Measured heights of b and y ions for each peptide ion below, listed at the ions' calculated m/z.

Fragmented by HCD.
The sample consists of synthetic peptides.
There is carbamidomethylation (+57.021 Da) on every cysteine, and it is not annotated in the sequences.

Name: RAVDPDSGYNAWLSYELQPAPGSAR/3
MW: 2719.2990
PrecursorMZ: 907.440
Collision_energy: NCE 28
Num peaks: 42
175.1190 28 y1
244.1348 43 y5²⁺
246.1561 13 y2
279.6534 6 y6²⁺
327.2139 20 b3
328.1797 37 y7²⁺
333.1881 9 y3
390.2096 13 y4
392.2090 7 y8²⁺
442.2408 135 b4
481.2223 12 b9²⁺
487.2623 234 y5
538.2438 35 b10²⁺
558.2994 32 y6
573.7623 126 b11²⁺
638.3200 11 y12²⁺
654.3206 41 b6
655.3522 999 y7
666.8020 111 b12²⁺
723.3441 107 b13²⁺
741.3526 14 b7
766.8600 62 b14²⁺
783.4108 206 y8
798.3741 29 b8
848.3917 17 b15²⁺
896.4948 132 y9
912.9130 76 b16²⁺
961.4374 45 b9
969.4550 29 b17²⁺
1025.5375 94 y10
1033.4844 19 b18²⁺
1034.0001 24 y19²⁺
1075.4803 36 b10
1082.0107 9 b19²⁺
1146.5175 159 b11
1188.6007 52 y11
1275.6328 124 y12
1332.5967 85 b12
1388.7168 42 y13
1445.6808 87 b13
1532.7129 27 b14
1574.7961 10 y14

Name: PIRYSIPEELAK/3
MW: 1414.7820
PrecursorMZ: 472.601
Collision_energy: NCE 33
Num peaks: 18
147.1128 386 y1
211.1441 171 b2
218.1499 117 y2
309.1739 481 b5²⁺
331.2340 128 y3
343.6896 991 y6²⁺
365.7159 37 b6²⁺
367.2452 47 b3
414.2423 41 b7²⁺
460.2766 179 y4
530.3085 46 b4
589.3192 277 y5
603.3299 66 y10²⁺
617.3406 888 b5
659.8719 136 y11²⁺
686.3719 999 y6
730.4246 357 b6
1085.5626 33 b9

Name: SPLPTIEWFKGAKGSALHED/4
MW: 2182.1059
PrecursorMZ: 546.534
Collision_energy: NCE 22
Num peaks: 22
134.0448 21 y1
185.0921 119 b2
263.0874 11 y2
298.1761 153 b3
400.1463 4 y3
420.5508 6 y12³⁺
482.5772 20 y13³⁺
492.7409 10 y10²⁺
496.2766 16 b5
556.7884 11 y11²⁺
563.2861 7 y15³⁺
596.9687 34 y16³⁺
629.3196 999 y17³⁺
630.3226 165 y12²⁺
641.0159 22 b18³⁺
667.0143 196 y18³⁺
699.3652 16 y19³⁺
723.3622 16 y13²⁺
738.4033 10 b7
787.8835 12 y14²⁺
844.4255 8 y15²⁺
894.9494 9 y16²⁺

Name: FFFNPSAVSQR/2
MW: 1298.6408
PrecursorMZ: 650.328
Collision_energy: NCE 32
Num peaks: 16
175.1190 36 y1
295.1441 442 b2
303.1775 13 y2
372.7036 206 y7²⁺
390.2096 104 y3
429.7250 14 y8²⁺
442.2125 57 b3
489.2780 79 y4
556.2554 21 b4
560.3151 75 y5
647.3471 116 y6
653.3082 3 b5
744.3999 999 y7
858.4428 305 y8
1005.5112 303 y9
1152.5796 18 y10